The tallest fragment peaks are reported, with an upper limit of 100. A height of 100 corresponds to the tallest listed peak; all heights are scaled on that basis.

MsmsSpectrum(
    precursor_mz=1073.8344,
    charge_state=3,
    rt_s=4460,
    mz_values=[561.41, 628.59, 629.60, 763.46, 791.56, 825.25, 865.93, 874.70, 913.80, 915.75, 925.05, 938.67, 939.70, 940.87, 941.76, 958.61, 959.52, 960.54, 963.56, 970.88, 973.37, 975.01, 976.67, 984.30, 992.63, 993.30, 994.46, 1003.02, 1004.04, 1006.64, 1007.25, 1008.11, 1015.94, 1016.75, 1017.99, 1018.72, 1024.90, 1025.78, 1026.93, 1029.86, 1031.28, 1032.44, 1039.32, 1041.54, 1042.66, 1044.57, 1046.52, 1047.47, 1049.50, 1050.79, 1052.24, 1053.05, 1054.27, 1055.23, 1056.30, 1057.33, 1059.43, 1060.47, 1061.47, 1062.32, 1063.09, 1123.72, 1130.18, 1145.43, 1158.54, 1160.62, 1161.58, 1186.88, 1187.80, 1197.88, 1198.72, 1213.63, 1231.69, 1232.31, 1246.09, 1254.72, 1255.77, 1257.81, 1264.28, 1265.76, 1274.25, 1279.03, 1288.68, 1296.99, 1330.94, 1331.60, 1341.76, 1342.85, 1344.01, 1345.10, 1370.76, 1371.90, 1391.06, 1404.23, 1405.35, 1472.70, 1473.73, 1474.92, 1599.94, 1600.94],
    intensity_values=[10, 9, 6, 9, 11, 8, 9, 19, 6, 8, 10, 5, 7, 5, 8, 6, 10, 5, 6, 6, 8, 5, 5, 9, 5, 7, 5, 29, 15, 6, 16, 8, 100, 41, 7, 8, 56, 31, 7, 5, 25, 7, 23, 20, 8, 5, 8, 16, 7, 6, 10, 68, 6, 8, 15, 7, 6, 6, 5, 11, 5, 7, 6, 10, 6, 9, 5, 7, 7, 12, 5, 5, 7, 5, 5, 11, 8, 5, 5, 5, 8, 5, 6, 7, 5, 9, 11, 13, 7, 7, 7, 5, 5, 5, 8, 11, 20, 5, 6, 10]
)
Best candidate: (+57.02)-C(+57.02)DIDIRKDLYANNVMSGGTTM(+15.99)YPGIADR
Conf.: doubtful
Not ruled out: C(+57.02)DID(+57.02)IRKDLYANNVMSGGTTMYP(+15.99)GIADR (doubtful); C(+57.02)DIDIRK(+57.02)DLYANNVMSGGTTM(+15.99)YPGIADR (doubtful); C(+57.02)DID(+57.02)IRKDLYANNVMSGGTTM(+15.99)YPGIADR (doubtful)
Precursor neutral mass: 3218.481 Da
Matched peaks, assuming the first:
b4: 561.41
y6: 628.59
y7: 791.56
b14 2+: 874.70
y8: 938.67
b7: 958.61
b27 3+: 1015.94
y11: 1197.88
y11 M+1: 1198.72
y12: 1254.72
y12 M+1: 1255.77
y13: 1341.76
y14: 1472.70

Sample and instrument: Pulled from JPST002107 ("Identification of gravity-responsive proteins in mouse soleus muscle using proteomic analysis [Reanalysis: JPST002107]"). The sample is from Mus musculus. Sample conditions: strain: C57BL/6J; material: soleus muscle; treatment: hypergravity. Enzyme: trypsin. Acquisition was done on LTQ Orbitrap Elite. Fragment masses are of low resolution, good to about 0.5 m/z.